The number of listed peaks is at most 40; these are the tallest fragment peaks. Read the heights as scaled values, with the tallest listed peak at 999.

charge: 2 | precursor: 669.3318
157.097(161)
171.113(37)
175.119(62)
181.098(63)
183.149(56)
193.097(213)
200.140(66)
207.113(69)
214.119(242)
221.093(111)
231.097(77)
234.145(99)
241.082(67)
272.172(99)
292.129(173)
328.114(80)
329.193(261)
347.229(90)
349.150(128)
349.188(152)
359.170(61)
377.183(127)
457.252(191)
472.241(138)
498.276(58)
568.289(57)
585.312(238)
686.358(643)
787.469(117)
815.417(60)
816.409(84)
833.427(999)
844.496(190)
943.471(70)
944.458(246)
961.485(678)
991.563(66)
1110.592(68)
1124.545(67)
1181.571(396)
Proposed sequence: [+43.0058]-LGYQFTQQGPR
P(correct): 90%
PTMs: carbamylation on the N-terminus; Error: -2.5 ppm; Share of listed intensity explained: 81%; Backbone bonds with an ion: 10 of 10; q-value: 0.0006; Protein: Tropomodulin 3 (Tmod3, F7F0R0); Position in protein: 318-328; Residues the ladder does not order: none
Ion assignments: b(1) at 157.097 | y(1) at 175.119 | GY-CO internal at 193.097 | b(2) at 214.119 | GY internal at 221.093 | y(2) at 272.172 | YQ internal at 292.129 | y(3) at 329.193 | GYQ internal at 349.150 | a(3) at 349.188 | b(3)-H2O at 359.170 | b(3) at 377.183 | y(4) at 457.252 | y(8)-H2O++ at 472.241 | y(5)-NH3 at 568.289 | y(5) at 585.312 | y(6) at 686.358 | y(7)-H2O at 815.417 | y(7) at 833.427 | y(8)-H2O at 943.471 | y(8)-NH3 at 944.458 | y(8) at 961.485 | y(9) at 1124.545 | y(10) at 1181.571

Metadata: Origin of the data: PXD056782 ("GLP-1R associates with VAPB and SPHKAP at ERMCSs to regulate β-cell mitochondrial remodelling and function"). Derived from Rattus norvegicus. Conditions of this sample: material: beta cell line (insulinoma cells); extract: anti-FLAG co-immunoprecipitate, on-bead tryptic digest. Protease for the digest: trypsin. Fragmentation: HCD; instrument: Q Exactive.